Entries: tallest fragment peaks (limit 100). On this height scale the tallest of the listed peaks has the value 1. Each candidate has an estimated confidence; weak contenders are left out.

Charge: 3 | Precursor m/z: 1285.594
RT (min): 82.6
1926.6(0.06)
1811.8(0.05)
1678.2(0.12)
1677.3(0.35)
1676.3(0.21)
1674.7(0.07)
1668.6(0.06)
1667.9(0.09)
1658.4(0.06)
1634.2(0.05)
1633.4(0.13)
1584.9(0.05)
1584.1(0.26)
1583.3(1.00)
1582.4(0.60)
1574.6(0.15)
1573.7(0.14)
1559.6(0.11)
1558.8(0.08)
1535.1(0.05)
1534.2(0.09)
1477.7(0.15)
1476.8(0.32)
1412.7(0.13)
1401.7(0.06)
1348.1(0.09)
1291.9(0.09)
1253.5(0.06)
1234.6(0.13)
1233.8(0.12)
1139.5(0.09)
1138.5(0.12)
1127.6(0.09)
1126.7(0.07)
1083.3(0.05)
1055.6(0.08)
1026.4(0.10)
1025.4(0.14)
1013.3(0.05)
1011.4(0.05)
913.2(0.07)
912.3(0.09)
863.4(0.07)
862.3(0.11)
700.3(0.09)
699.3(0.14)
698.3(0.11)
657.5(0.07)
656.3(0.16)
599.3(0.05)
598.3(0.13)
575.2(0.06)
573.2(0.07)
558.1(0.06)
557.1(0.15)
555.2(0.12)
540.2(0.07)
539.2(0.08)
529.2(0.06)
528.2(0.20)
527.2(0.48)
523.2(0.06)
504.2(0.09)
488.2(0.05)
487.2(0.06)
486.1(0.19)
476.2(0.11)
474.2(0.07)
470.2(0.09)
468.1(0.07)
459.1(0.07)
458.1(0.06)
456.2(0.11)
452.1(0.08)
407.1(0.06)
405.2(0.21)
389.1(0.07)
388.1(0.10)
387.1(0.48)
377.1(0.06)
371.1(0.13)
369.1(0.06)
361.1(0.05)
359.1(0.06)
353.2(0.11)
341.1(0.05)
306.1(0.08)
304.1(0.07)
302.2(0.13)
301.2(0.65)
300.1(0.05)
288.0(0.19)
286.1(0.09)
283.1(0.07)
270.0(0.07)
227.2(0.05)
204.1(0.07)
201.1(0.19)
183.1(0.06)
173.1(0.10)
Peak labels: 204.1 y2+, 301.2 y3+, 527.2 y5+, 598.3 y6+, 699.3 y7+, 862.3 y8+, 1025.4 y9+, 1138.5 y10+, 1253.5 y11+, 1558.8 y14+, 1126.7 y20++, 1233.8 y22++, 1348.1 y24++, 1582.4 y29++, 1676.3 y31++, 201.1 b2+, 304.1 b3+, 405.2 b4+, 504.2 b5+, 283.1 y3-H2O+, 183.1 b2-H2O+, 286.1 b3-H2O+, 387.1 b4-H2O+, 486.1 b5-H2O+, 573.2 b6-H2O+, 173.1 a2+, 476.2 a5+, 1573.7 y29-NH3++ or y29-H2O++, 388.1 b4-H2O+ iso1, 487.2 b5-H2O+ iso1, 528.2 y5+ iso1, 599.3 y6+ iso1, 863.4 y8+ iso1, 1026.4 y9+ iso1, 1139.5 y10+ iso1
Shortlist: {"VTCTVSTPDGAELDVDVVENHDGTFDIYYTAPEPGK": "99%"}
Matched intensity: 44% | Protein: Filamin-C (FLNC, Q14315) | Position in protein: 1678-1713 | Residues the ladder does not order: V1-T2, S6-T7, P8-E12, L13-D14, V15-D16, V17-D22, G23-F25, P32-E33, G35-K36

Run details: The biological material was derived from Homo sapiens. Experimental condition: material: skeletal muscle biopsy; clinical group: healthy (no neuromuscular disorder); extract: whole tissue protein lysate, tryptic digest. The peptides result from digestion with trypsin. Run on Orbitrap Fusion Lumos, fragmented with HCD. MS2 resolution: low (0.5 m/z tolerance).